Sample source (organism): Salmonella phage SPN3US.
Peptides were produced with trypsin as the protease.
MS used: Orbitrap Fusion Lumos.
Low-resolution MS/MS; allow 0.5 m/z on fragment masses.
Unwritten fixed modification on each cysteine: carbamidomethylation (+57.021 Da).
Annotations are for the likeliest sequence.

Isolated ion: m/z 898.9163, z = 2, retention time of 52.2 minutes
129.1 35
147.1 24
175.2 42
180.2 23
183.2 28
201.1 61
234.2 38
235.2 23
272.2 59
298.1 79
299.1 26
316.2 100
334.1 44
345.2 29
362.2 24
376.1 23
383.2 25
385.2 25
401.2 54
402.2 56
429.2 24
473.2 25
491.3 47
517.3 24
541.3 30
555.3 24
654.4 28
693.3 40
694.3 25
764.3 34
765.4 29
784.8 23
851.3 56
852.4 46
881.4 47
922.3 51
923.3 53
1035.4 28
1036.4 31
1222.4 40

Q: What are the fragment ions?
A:
m/z 147.1: y1
m/z 234.2: y2
m/z 362.2: y3
m/z 491.3: y4
m/z 693.3: y6
m/z 764.3: y7
m/z 851.3: y8
m/z 922.3: y9
m/z 1035.4: y10
m/z 201.1: b2
m/z 316.2: b3
m/z 429.2: b4
m/z 129.1: y1-H2O
m/z 345.2: y3-NH3
m/z 473.2: y4-H2O
m/z 183.2: b2-H2O
m/z 298.1: b3-H2O

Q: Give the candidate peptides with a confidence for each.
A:
1. VTDIM(+15.99)GEIASASDEQSK, 0.99

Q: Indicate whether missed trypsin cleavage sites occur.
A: The peptide contains none.

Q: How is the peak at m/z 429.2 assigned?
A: The annotation at m/z 429.2 is b4, which stands for the first 4 residues (VTDI), charge 1+.

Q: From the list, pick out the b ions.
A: b2, b3 and b4.

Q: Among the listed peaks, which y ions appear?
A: y1, y2, y3, y4, y6, y7, y8, y9 and y10.